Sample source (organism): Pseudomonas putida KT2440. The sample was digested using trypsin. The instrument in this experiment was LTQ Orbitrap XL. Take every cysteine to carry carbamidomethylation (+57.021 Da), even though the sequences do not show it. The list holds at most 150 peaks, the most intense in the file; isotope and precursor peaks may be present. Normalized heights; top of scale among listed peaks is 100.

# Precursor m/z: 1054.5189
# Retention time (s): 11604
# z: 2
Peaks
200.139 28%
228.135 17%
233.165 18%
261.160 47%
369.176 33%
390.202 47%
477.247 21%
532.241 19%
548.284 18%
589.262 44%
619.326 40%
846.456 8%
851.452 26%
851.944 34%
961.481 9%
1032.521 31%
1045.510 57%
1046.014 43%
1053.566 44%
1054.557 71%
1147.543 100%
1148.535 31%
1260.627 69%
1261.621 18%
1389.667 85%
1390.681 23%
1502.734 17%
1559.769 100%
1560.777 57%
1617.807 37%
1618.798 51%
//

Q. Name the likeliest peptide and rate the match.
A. QVTGYGLEIDADNIAACVAK
Reliability: 99%

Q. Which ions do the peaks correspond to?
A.
a2: 200.14
b2: 228.14
b4-NH3: 369.18
y4: 477.25
b5-NH3: 532.24
y5: 548.28
b6-NH3: 589.26
y6: 619.33
y8: 846.46
b9: 961.48
y10: 1032.52
precursor-H2O++: 1045.51
precursor-H2O++ iso1: 1046.01
b11: 1147.54
y12: 1260.63
y12 iso1: 1261.62
y13: 1389.67
y13 iso1: 1390.68
y14: 1502.73
y15: 1559.77
y15 iso1: 1560.78

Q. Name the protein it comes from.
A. Methionine biosynthesis protein MetW (metW, Q88CT2), residues 43 to 62.

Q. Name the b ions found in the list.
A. b2, b9 and b11.

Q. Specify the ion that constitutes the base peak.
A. m/z 1559.769 is due to y15, that is, the last 15 residues (GLEIDADNIAACVAK), charge 1+.